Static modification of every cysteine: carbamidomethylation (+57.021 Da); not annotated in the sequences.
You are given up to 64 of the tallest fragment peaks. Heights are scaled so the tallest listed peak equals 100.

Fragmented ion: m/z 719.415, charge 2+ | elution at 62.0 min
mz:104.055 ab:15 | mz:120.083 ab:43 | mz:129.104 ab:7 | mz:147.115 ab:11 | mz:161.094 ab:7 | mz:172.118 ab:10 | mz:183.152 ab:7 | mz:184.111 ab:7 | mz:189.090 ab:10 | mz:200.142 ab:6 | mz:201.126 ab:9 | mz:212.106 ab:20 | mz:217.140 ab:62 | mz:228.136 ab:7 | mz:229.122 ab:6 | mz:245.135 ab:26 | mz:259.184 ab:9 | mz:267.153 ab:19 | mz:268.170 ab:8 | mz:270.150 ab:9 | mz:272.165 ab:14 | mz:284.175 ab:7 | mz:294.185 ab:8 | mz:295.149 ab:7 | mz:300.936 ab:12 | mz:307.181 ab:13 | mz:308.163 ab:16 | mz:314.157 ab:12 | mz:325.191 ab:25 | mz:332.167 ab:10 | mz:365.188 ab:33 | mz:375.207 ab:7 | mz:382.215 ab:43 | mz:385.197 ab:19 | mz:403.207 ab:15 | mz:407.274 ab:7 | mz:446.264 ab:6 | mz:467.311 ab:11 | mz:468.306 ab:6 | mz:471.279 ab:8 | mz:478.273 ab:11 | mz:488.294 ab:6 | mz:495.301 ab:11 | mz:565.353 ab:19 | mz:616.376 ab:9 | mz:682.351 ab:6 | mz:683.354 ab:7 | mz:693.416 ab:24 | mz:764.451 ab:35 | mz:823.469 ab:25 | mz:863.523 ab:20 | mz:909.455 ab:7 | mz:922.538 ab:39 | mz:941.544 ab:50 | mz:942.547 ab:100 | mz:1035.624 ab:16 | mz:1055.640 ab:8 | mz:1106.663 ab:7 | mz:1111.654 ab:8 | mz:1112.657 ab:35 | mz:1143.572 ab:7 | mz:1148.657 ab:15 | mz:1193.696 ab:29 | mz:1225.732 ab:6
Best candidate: MLSAIVSDTLLFK
Reliability: high
Alternatives: n/a
Mods: none
Chemical formula: C66H112N14O19S
Calculated monoisotopic mass: 1436.7949 Da
Explained intensity: 34%
Bonds covered: 8 of 12
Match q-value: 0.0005
Observed mass: 1436.815 Da
Stretches of unproven order: M1-L2, S7-L10
Peak identities: 104.055 = M immonium, 120.083 = F immonium, 129.104 = y1-H2O, 147.115 = y1, 217.140 = a2, 245.135 = b2, 272.165 = int. LSA, 294.185 = y2, 314.157 = b3-H2O, 332.167 = b3, 385.197 = b4-H2O, 403.207 = b4, 407.274 = y3, 823.469 = y7, 922.538 = y8, 1035.624 = y9, 1106.663 = y10, 1193.696 = y11

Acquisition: Recorded for this sample: material: bacterial cells; medium: meat simulation medium; time: exponential growth phase. Digestion of the proteins employed trypsin. The spectra come from Q Exactive HF-X, and fragmentation was by HCD.